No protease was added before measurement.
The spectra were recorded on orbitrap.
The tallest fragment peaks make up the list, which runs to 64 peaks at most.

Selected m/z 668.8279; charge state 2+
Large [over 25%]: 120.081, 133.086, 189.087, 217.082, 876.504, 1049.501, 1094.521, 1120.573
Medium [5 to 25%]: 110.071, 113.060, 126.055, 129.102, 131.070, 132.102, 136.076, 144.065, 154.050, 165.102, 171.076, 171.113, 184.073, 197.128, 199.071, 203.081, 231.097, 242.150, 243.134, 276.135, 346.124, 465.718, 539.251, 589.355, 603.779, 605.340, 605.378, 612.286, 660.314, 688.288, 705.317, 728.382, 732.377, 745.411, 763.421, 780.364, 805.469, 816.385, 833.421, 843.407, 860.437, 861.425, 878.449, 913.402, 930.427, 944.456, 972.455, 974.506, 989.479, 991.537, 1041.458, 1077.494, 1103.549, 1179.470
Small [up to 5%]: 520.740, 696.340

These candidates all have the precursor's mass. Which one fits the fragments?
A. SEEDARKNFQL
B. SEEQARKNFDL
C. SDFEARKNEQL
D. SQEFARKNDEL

It's A: SEEDARKNFQL. How many b and y ions does each candidate match? 13 for A, 5 for B, 3 for C and 1 for D.

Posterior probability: 99%
Fragment annotation: imm(F) at 120.081 | y1 at 132.102 | a2 at 189.087 | b2-18 at 199.071 | b2 at 217.082 | y2-18 at 242.150 | y2-17 at 243.134 | internal FQ at 276.135 | b3 at 346.124 | b8^2+ at 465.718 | b9^2+ at 539.251 | prec-17^2+ at 660.314 | b6 at 688.288 | y6 at 805.469 | b7 at 816.385 | y7 at 876.504 | b8-17 at 913.402 | b8 at 930.427 | y8-17 at 974.506 | y8 at 991.537 | a9 at 1049.501 | b9 at 1077.494 | y9-17 at 1103.549 | y9 at 1120.573